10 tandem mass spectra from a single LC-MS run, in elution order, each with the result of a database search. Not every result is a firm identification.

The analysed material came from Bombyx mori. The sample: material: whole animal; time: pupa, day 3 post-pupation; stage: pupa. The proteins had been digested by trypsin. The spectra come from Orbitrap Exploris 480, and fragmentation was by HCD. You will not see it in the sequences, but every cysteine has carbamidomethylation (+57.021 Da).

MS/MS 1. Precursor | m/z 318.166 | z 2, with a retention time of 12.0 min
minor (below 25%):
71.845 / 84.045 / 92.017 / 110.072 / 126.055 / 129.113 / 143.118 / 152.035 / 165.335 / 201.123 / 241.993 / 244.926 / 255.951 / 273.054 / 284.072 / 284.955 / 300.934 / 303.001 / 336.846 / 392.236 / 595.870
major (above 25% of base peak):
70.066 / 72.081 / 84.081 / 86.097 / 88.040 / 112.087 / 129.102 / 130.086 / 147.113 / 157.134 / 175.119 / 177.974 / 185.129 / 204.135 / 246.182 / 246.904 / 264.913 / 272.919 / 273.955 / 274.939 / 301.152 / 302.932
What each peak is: nothing assigned
Leading candidate: unknown

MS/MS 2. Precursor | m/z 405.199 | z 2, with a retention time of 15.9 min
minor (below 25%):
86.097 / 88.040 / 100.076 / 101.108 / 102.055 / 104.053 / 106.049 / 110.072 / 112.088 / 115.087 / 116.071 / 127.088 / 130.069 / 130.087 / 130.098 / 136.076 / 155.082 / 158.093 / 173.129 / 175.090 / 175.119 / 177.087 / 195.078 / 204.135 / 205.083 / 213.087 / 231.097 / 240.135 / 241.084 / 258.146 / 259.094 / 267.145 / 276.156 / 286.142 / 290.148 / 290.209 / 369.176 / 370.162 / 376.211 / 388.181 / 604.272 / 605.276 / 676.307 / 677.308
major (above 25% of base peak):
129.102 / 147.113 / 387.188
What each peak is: nothing assigned
Leading candidate: none found

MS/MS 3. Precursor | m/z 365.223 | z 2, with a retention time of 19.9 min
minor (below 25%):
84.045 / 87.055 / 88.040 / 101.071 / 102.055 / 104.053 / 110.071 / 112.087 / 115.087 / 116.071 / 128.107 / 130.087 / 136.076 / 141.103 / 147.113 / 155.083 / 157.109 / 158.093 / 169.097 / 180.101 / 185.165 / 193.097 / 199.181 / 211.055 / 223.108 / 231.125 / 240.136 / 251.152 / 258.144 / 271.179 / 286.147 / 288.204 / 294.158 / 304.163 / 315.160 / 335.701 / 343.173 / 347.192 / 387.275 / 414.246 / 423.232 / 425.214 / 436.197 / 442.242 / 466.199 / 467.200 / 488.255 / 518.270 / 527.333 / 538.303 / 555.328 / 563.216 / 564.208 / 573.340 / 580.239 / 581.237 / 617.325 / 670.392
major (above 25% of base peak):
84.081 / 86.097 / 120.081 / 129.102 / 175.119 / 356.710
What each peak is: nothing assigned
Leading candidate: no peptide assigned

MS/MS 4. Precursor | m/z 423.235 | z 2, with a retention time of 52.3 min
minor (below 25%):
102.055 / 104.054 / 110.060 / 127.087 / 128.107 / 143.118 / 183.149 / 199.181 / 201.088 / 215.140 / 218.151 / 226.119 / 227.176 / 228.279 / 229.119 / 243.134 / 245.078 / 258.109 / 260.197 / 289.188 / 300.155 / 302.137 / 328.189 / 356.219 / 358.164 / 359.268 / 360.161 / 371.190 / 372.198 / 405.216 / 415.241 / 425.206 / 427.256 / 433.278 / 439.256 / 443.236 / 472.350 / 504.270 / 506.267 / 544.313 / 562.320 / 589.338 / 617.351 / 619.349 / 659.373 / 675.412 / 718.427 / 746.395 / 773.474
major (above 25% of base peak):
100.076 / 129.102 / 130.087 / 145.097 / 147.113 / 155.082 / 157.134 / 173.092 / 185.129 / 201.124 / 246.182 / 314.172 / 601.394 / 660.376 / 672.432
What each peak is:
102.055: imm(E)
129.102: y1-H2O
130.087: y1-NH3
147.113: y1
201.124: a2
229.119: b2
260.197: y2
504.270: y4
617.351: y5
746.395: y6
Leading candidate: VELDEIK
Confidence: moderate

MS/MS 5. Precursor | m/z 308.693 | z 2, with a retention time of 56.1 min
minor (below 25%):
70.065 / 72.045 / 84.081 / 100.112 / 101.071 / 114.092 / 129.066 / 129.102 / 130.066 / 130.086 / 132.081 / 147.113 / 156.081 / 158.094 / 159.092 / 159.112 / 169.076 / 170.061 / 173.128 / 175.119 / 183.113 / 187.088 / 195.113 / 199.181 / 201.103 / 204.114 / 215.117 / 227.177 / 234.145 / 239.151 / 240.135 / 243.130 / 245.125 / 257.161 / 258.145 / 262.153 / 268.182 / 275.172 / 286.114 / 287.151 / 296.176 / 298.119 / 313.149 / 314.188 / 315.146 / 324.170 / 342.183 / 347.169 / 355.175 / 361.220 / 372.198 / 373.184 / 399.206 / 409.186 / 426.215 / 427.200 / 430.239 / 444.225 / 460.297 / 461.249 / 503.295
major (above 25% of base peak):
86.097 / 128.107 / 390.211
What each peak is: nothing assigned
Leading candidate: unidentified

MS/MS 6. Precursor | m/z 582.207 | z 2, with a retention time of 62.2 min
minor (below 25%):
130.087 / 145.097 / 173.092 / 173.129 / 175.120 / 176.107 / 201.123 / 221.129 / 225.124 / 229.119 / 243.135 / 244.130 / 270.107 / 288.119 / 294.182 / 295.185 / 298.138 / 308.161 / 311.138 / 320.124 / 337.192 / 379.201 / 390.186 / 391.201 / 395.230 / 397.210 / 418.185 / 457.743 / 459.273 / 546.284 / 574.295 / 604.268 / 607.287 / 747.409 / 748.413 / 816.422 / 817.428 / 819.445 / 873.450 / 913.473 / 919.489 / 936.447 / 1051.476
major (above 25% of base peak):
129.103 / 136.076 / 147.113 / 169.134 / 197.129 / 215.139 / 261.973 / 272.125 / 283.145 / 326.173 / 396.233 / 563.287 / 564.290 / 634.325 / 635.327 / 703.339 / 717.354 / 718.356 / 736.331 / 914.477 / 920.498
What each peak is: nothing assigned
Leading candidate: no confident match
Several fragments fit a peptide of similar m/z: EITALAPSTMK (2+), giving y1 147.113, b2 243.135, y3 379.201, y5 563.287, y6 634.325, y7 747.409, y9 919.489

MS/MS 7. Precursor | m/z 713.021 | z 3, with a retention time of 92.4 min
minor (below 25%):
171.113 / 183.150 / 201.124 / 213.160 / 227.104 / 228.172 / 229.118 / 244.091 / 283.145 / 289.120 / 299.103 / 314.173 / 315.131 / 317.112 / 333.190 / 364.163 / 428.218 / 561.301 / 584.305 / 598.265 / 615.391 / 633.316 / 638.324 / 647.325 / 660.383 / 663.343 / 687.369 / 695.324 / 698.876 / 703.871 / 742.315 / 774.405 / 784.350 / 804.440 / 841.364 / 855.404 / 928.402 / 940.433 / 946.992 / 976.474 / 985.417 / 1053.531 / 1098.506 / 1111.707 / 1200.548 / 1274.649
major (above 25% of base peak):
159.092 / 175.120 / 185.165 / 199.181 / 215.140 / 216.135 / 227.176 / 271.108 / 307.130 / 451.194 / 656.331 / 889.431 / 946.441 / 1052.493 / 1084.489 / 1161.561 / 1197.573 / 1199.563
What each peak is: nothing assigned
Leading candidate: no confident match

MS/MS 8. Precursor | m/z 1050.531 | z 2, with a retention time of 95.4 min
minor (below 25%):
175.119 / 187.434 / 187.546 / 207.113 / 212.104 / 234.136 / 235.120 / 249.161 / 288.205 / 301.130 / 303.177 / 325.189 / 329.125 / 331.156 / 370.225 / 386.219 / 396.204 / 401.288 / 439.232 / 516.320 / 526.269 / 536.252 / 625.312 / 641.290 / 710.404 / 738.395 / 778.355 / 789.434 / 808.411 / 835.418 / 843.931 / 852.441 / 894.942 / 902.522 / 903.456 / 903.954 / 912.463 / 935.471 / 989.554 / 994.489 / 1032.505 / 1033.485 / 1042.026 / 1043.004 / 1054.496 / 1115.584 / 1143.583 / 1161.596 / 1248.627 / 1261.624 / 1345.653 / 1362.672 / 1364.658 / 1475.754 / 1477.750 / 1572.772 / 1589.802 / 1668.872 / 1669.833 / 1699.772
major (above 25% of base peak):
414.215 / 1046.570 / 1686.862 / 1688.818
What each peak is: nothing assigned
Leading candidate: none found

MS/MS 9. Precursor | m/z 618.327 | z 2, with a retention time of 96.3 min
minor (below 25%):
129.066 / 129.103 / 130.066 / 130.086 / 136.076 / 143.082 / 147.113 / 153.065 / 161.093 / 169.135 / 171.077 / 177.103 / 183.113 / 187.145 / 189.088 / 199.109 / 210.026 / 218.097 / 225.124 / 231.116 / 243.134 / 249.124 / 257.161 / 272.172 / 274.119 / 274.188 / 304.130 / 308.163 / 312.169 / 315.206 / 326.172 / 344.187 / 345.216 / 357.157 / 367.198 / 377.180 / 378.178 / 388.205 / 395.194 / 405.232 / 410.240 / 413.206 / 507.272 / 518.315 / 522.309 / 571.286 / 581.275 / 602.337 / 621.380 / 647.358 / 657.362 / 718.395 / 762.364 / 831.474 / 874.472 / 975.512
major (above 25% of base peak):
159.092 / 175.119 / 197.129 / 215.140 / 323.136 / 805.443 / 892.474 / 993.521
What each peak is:
159.092: imm(W)
161.093: int TS-CO
171.077: int TS-H2O
175.119: y1
189.088: int TS
215.140: a2
225.124: b2-H2O
231.116: int MV
243.134: b2
257.161: y2-NH3
274.119: int SW
274.188: y2
326.172: b3-H2O
344.187: b3
388.205: y3-NH3
405.232: y3
413.206: b4-H2O
518.315: y4
602.337: y5-NH3
805.443: y6
874.472: y7-H2O
892.474: y7
975.512: y8-H2O
993.521: y8
Leading candidate: ELTSWTIMVR
Confidence: very high
Modifications: none; Elemental formula: C55H90N14O16S; Monoisotopic mass: 1234.6380 Da

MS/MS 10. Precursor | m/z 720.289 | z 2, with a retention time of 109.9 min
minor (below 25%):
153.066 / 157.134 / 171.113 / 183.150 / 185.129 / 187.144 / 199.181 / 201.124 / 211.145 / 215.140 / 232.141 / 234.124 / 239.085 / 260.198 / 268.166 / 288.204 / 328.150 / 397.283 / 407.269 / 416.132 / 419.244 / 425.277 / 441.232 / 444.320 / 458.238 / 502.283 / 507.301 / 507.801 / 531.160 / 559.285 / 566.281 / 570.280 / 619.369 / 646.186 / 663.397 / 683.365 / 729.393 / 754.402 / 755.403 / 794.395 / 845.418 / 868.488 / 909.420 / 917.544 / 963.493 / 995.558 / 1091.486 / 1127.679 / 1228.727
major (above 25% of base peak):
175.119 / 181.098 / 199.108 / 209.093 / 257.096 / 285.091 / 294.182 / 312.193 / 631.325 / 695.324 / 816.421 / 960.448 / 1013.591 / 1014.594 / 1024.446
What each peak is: nothing assigned
Leading candidate: unknown
Several fragments fit a peptide of similar m/z: LLNSAIESGEALFSGITPEGR (3+), giving y1 175.119, y2 232.141, y4 458.238, y5 559.285, y7 729.393, y8 816.421, y9 963.493